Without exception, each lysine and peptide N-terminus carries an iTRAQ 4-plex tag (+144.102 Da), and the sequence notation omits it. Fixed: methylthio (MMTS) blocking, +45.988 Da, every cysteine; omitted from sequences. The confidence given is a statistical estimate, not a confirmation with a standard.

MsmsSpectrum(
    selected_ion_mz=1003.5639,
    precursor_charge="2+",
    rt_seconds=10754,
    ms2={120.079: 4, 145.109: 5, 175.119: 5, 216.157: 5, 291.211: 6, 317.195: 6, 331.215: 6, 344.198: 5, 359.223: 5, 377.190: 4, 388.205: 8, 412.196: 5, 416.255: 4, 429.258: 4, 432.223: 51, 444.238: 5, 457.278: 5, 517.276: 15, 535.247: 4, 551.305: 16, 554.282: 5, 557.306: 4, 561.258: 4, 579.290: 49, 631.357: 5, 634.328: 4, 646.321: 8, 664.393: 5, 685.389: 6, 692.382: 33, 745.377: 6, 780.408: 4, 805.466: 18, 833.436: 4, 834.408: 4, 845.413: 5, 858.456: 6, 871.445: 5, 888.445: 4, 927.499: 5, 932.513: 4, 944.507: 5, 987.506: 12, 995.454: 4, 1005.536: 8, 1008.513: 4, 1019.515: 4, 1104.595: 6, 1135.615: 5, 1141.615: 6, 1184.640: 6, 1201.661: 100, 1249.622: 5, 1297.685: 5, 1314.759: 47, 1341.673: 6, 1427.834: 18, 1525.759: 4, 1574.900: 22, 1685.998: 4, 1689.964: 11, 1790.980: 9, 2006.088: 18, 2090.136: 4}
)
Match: ATDFILPVFLVEGEGVR, almost certain, 99%
Mods: only the fixed ones; Formula: C91[13C]3H148N21[15N]O26; Calculated monoisotopic mass: 2005.1006 Da; Precursor mass error: +6.3 ppm; Matched intensity: 65%; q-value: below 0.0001; From protein: Delta-aminolevulinic acid dehydratase (DN052_12685, A0A2W1K1J3); Position in protein: 32-48; Taxon: Acidithiobacillus ferrooxidans; Residues the ladder does not order: G13-E14, G15-V16
Fragment matches: 120.079: imm. F, 145.109: intact tag, 175.119: y1, 317.195: b2, 331.215: y3, 344.198: PVF internal, 432.223: b3, 517.276: y5, 579.290: b4, 646.321: y6, 692.382: b5, 745.377: y7, 805.466: b6, 858.456: y8, 1005.536: y9, 1104.595: y10, 1184.640: y11-NH3, 1201.661: y11, 1314.759: y12, 1427.834: y13, 1574.900: y14, 1790.980: y16

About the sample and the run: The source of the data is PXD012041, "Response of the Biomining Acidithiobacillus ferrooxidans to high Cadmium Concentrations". Sample from Acidithiobacillus ferrooxidans ATCC 53993. Recorded for this sample: strain: ATCC 53993; material: cells; itraq mix: control (114), adapted to 100 mM CdSO4 (115), 60 min shock in 75 mM CdSO4 (116). Peptides were produced with trypsin as the protease. Recorded on TripleTOF 5600.